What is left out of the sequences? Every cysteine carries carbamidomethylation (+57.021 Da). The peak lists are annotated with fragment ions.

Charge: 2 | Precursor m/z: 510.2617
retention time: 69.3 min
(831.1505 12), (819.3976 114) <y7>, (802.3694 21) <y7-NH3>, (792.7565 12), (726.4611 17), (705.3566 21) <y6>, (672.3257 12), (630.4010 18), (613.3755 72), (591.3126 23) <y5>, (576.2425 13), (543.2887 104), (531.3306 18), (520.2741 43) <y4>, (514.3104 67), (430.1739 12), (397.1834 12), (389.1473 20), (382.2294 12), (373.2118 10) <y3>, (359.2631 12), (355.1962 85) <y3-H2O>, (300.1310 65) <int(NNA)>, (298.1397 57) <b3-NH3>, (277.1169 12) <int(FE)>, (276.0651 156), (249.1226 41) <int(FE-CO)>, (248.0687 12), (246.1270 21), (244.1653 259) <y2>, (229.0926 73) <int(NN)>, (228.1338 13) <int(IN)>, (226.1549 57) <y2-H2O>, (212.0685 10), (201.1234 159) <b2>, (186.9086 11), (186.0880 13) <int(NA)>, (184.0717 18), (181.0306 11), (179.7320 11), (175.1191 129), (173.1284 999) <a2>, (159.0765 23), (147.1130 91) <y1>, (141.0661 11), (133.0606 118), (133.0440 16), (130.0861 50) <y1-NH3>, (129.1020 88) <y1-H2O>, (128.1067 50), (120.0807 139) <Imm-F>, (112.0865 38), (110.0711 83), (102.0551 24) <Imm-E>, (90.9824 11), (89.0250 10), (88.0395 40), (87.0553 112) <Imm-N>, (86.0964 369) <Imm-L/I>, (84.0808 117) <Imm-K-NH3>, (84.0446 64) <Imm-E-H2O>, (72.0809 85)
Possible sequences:
  SINNAFEPK (0.99)
Mods: none | Formula: C45H70N12O15 | Intensity explained: 71% | Cleavages seen: 7 of 8 | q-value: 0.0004

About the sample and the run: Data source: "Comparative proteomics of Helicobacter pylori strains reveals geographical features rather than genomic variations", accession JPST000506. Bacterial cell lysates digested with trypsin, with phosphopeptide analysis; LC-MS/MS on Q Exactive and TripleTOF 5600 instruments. Sample details: organism: Helicobacter pylori. Enzyme: trypsin.